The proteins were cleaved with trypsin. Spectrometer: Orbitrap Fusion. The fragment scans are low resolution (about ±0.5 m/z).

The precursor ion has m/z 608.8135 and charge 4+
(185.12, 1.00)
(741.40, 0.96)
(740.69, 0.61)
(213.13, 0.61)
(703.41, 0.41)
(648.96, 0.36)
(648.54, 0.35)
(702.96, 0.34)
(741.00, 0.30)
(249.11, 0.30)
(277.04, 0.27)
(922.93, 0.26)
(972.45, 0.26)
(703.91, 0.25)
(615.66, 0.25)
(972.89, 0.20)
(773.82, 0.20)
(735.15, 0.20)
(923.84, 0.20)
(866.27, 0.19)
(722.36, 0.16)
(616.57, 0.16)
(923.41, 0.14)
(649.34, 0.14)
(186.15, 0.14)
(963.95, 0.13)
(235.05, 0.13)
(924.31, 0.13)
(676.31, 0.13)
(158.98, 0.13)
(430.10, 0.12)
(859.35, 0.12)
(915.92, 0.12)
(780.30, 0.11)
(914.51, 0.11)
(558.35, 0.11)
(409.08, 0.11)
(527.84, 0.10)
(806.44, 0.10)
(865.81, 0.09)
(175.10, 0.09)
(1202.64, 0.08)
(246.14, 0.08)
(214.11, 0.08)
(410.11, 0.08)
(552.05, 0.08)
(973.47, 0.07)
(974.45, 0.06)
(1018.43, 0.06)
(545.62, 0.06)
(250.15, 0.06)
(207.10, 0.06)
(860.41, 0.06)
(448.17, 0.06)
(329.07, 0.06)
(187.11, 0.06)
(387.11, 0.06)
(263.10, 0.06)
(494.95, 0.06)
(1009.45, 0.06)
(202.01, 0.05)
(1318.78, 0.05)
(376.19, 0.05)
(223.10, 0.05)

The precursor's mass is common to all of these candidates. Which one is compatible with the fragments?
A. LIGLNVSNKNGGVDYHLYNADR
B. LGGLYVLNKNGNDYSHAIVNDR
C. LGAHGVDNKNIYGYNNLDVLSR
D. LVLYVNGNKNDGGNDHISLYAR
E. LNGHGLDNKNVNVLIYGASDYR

D, sequence LVLYVNGNKNDGGNDHISLYAR.

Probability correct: 99%
Peak annotations:
ion	m/z
y1	175.10
y2	246.14
y3	409.08
y6	722.36
y7	859.35
y11	1202.64
y14^2	780.30
y16^2	866.27
y17^2	922.93
y18^2	972.45
y18^3	648.96
y19^3	703.41
y20^3	740.69
y21^3	773.82
b2	213.13
b10^2	558.35
b7-H2O	741.40
a2	185.12
b11^2 or y17^3	615.66
y7 iso1	860.41